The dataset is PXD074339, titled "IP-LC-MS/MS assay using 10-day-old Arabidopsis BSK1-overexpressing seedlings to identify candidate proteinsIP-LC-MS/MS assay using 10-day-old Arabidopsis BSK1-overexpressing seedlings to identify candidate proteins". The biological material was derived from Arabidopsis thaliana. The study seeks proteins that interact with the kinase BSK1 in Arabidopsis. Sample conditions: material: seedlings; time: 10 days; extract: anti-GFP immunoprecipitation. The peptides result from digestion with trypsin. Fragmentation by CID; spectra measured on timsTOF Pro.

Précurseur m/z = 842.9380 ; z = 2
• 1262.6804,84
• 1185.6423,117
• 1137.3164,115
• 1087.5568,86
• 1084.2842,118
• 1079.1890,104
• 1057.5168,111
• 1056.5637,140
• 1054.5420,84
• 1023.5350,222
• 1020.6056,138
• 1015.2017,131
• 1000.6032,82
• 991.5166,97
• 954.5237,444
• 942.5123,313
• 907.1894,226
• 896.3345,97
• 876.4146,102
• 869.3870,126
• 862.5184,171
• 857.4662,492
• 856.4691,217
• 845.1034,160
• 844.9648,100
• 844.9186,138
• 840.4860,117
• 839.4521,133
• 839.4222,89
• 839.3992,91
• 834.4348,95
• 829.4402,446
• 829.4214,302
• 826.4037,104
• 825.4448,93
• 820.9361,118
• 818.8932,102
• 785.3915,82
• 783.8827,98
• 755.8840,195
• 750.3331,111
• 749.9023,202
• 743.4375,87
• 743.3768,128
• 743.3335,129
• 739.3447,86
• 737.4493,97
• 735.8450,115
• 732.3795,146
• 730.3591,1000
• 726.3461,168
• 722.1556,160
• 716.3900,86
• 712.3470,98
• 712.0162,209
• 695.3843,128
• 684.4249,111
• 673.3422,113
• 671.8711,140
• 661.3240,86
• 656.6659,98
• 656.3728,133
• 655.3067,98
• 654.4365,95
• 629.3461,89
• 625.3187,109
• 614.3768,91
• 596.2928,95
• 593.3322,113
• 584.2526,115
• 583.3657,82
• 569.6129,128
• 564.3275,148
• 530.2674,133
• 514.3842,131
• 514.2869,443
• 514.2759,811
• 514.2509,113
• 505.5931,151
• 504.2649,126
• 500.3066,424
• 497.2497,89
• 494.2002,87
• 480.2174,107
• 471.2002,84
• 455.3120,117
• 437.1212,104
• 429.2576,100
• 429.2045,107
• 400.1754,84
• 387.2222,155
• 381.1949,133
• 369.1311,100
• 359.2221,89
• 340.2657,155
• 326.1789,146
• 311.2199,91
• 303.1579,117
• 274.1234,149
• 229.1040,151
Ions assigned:
274.12,b3
429.26,int(AMIL)
497.25,y4-NH3
514.28,y4
625.32,y5-H2O
629.35,b6
712.35,y6-H2O
726.35,b7-NH3
730.36,y6
743.38,b7
829.42,y7
834.43,p-NH3^2
839.42,b8-NH3
856.47,b8
942.51,y8
1056.56,y9
Best match: AAMILENLVSEPQNR [0.90]
Chemical formula: C71H121N21O24S; Theoretical neutral mass: 1683.8614 Da; Mass error: +0.0 ppm; Cleavages seen: 6 of 14; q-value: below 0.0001